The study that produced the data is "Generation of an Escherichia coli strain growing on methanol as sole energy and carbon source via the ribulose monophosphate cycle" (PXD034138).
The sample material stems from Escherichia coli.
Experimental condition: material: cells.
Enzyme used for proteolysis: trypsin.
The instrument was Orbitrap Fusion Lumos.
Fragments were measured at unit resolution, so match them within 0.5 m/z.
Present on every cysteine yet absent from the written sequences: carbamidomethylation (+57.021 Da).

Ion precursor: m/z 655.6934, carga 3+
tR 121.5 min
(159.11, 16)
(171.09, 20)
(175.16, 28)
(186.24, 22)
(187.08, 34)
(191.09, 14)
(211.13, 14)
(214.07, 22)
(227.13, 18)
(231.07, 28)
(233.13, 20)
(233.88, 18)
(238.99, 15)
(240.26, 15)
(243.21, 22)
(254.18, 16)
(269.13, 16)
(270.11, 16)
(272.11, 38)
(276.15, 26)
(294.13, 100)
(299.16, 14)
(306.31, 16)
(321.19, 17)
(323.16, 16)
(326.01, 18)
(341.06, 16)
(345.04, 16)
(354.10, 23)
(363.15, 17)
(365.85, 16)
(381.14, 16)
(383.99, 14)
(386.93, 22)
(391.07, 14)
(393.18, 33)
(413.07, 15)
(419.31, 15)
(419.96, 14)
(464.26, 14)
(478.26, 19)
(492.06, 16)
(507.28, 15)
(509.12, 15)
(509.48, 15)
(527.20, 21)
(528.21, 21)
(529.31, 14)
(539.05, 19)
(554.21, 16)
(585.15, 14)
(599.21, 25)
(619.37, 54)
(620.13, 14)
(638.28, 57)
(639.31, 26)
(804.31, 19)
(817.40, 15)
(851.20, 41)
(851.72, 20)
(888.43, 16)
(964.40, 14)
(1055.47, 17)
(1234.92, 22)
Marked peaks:
| m/z | ion |
|---|---|
| 817.40 | y8 |
| 888.43 | y9 |
| 294.13 | b3 |
| 393.18 | b4 |
| 851.20 | b8 |
| 964.40 | b9 |
| 276.15 | b3-H2O |
Interpretation: GVHVVEDDLLAALDSGKVK [highly likely]
Modifications: none
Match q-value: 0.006
Measured neutral mass: 1964.058 Da